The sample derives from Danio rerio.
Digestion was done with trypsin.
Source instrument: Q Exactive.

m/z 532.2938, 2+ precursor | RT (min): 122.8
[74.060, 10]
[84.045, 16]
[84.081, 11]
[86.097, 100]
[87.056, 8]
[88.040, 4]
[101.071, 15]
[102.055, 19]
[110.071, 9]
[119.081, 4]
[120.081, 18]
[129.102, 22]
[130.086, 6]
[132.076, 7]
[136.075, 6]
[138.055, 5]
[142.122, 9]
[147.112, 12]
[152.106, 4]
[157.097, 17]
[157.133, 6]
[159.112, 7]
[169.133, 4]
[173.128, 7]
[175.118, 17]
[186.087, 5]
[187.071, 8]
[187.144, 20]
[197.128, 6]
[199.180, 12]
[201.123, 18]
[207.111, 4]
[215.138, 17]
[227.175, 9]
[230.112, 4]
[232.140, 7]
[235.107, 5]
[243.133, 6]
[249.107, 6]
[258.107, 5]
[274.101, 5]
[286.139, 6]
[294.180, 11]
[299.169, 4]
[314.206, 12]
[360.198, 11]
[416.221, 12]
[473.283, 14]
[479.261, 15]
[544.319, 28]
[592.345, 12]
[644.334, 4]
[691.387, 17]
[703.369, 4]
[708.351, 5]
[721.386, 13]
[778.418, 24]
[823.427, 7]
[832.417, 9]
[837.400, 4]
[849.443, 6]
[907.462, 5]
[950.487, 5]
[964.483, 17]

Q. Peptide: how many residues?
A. 9 amino acid residues.

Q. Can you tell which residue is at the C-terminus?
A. Lysine [K].

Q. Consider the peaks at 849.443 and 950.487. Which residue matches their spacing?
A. Gap: 101.044 | Match: threonine (T) | Residue mass: 101.048

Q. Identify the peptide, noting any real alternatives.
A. LTQELGQFK
P(correct): 99%

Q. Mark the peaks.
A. 74.060 [immonium T], 84.045 [immonium E-H2O], 84.081 [immonium K-NH3], 86.097 [immonium L/I], 101.071 [immonium Q], 102.055 [immonium E], 120.081 [immonium F], 129.102 [y1-H2O], 130.086 [y1-NH3], 147.112 [y1], 187.144 [a2], 197.128 [b2-H2O], 215.138 [b2], 294.180 [y2], 299.169 [internal LGQ], 416.221 [y7-H2O²⁺], 479.261 [y4], 592.345 [y5], 703.369 [y6-H2O], 721.386 [y6], 832.417 [y7-NH3], 849.443 [y7], 950.487 [y8]
Likely also present: VGESFALQGR [z=2] - 157.097 [b2], 175.118 [y1], 232.140 [y2], 286.139 [b3], 360.198 [y3], 473.283 [y4], 544.319 [y5], 691.387 [y6], 778.418 [y7], 907.462 [y8], 964.483 [y9]